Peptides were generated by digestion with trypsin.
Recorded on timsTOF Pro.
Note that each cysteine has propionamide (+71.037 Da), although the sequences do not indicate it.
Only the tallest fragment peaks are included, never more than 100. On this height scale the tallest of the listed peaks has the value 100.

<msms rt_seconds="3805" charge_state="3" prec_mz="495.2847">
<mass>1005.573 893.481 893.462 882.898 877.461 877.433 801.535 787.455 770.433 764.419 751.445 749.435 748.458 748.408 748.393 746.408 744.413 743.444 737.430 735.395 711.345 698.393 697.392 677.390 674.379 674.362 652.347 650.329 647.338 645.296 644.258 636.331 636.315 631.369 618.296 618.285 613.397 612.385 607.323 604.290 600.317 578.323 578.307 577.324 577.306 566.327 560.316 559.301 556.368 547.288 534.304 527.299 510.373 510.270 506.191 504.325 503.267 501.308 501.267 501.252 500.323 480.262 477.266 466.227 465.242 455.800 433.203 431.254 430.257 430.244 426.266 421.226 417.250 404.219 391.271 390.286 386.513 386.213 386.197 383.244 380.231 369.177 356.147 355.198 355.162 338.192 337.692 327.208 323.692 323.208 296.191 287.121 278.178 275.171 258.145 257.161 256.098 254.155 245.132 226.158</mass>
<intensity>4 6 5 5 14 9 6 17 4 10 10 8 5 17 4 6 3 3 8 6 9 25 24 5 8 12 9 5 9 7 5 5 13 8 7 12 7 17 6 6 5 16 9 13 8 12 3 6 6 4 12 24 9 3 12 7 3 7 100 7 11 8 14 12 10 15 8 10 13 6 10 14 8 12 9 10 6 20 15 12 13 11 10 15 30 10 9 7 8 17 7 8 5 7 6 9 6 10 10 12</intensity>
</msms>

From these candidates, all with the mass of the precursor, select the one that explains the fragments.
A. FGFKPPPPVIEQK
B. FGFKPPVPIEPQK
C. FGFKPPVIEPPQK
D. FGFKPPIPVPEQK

FGFKPPIPVPEQK, listed as D.

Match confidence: 0.99
Marked peaks:
y2: 275.171
y3: 404.219
y4: 501.267
y6: 697.392
b4: 480.262
b5: 577.306
b6: 674.362
b6++: 337.692
b7: 787.455
y2-H2O: 257.161
y2-NH3: 258.145
y3-H2O: 386.197
y11-H2O++: 631.369
b5-H2O: 559.301
b7-NH3: 770.433
internal KPP: 323.208
internal PEQ: 355.162
internal GFKP: 430.244